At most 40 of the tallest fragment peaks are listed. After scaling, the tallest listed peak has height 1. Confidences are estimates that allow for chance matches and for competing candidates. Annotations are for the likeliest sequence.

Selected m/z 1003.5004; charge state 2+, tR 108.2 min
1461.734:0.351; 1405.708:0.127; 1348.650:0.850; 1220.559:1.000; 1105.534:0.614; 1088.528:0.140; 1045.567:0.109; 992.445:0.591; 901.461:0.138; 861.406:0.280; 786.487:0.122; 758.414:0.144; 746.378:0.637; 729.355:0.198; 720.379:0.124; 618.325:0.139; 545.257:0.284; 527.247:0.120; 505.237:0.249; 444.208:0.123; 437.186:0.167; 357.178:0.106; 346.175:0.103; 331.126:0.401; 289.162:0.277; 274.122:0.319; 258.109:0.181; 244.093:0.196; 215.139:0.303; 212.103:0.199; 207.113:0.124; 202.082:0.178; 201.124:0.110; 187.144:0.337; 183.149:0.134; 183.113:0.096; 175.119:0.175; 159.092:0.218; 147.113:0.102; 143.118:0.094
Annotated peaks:
y1: 175.12
y3: 289.16
y5: 505.24
y6: 618.33
y7: 746.38
y8: 861.41
y9: 992.45
y10: 1105.53
y11: 1220.56
y12: 1348.65
y13: 1461.73
b2: 215.14
b5: 545.26
b8: 901.46
y7-NH3: 729.36
b5-H2O: 527.25
a2: 187.14
internal-LS-H2O: 183.11
internal-LS: 201.12
internal-SN: 202.08
internal-NE: 244.09
internal-SNE: 331.13
internal-NEI: 357.18
internal-LSNE: 444.21
Possible identities:
  TLSNEIKDIMDQISEGGR 99%
Modifications: none; Calculated monoisotopic mass: 2004.9786 Da; Mass error: +3.8 ppm; Share of listed intensity explained: 76%; Backbone bonds with an ion: 12 of 17; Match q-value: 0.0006; Measured neutral mass: 2004.986 Da

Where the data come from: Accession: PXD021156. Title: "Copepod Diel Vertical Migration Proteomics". The study examines how daily physiological rhythms and diel vertical migration affect the metabolism of the subtropical copepod Pleuromamma xiphias. Individual copepods were collected in plankton tows at different times of day, representing different phases of migration, and were analysed by label-free proteomics with repeat injections. Conditions of this sample: organism: Pleuromamma xiphias; material: whole body (single copepod); setting: open ocean, subtropical Atlantic, plankton tow. Enzyme: trypsin. Acquisition: HCD on Q Exactive.